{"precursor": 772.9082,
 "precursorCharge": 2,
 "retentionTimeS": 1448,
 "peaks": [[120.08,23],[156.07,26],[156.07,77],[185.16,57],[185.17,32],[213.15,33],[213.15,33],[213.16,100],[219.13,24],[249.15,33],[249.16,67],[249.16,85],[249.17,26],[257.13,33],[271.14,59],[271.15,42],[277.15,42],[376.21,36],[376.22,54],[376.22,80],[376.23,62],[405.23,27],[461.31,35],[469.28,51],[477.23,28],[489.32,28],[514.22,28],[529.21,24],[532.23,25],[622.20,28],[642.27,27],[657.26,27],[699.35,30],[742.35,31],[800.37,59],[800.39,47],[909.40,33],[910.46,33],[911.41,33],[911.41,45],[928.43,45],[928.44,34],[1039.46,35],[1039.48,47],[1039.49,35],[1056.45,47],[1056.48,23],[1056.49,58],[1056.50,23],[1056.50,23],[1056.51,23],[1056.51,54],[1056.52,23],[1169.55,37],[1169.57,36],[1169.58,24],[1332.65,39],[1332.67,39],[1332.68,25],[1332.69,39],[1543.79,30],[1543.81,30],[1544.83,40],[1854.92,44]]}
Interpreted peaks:
  156.07 y1 +H
  469.28 y4 +SLI
  699.35 y6 +DD
  800.37 y7 +T
  928.44 y8 +Q
  1056.50 y9 +Q
  1169.57 y10 +I
  1332.65 y11 +Y
  213.16 b2 +LV
  376.22 b3 +Y
  489.32 b4 +I
  910.46 y8-18
  911.41 y8-17
  1039.46 y9-17
  185.16 a2
  461.31 a4
Proposed sequence: LVYIQQTDDSLIH
Assignment confidence: confident
Close rivals: none
Formula: C69H109N17O23 | Calculated mass: 1543.7882 Da | Precursor error: +8.8 ppm | Bonds covered: 8 of 12 | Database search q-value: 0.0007 | Source protein: Proteasomal ubiquitin receptor ADRM1 (ADRM1, Q16186) | Residues: 46-58 | Measured neutral mass: 1543.802 Da

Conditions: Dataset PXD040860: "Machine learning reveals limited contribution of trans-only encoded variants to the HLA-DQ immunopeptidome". The sample is from Homo sapiens. Experimental condition: run type: fraction series; strain: IHW09063; material: HLA-homozygous B lymphoblastoid cells; medium: RPMI with 15% fetal bovine serum and sodium pyruvate; extract: HLA-DQ-bound peptides (SPVL3 antibody affinity eluate); fraction: RP-HPLC fraction 21. The spectra come from peptides that were not subjected to protease digestion. Measured on TripleTOF 5600.